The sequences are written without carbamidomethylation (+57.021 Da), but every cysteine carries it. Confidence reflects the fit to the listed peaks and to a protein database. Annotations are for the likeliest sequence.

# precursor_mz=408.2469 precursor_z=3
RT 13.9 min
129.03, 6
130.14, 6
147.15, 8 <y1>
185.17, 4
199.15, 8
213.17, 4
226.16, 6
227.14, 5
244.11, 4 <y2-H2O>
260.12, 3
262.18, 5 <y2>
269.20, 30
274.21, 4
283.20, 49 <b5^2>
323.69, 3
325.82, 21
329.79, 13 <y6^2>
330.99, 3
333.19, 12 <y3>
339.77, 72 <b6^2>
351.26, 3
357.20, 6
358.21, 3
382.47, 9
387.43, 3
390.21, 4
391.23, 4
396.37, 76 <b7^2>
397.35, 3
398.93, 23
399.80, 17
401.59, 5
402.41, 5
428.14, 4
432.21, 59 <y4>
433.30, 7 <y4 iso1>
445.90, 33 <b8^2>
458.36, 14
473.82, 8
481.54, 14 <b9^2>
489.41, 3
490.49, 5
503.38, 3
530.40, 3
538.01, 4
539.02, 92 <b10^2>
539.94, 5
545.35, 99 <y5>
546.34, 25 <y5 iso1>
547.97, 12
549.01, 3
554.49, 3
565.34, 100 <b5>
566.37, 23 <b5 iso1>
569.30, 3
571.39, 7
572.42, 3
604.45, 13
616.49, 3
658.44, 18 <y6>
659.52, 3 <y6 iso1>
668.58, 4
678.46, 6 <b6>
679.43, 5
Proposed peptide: IRASHILVADK
How sure: 99%
Mods: none
Molecular formula: C54H95N17O15
Theoretical neutral mass: 1221.7194 Da
Backbone bonds with an ion: 6 of 10
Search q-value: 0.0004
From protein: Foldase protein PrsA (prsA, P24327)
Position in protein: 137-147
Species: Bacillus subtilis

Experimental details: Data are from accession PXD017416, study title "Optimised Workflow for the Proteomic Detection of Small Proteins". The biological material was derived from Bacillus subtilis subsp. subtilis str. 168. Conditions of this sample: strain: 168 trp+; material: cells (intracellular proteins); extract: Lys-C digest; method: LTQ Orbitrap Elite, CID. MS2 fragmentation method: CID. The fragment scans are low resolution (about ±0.5 m/z).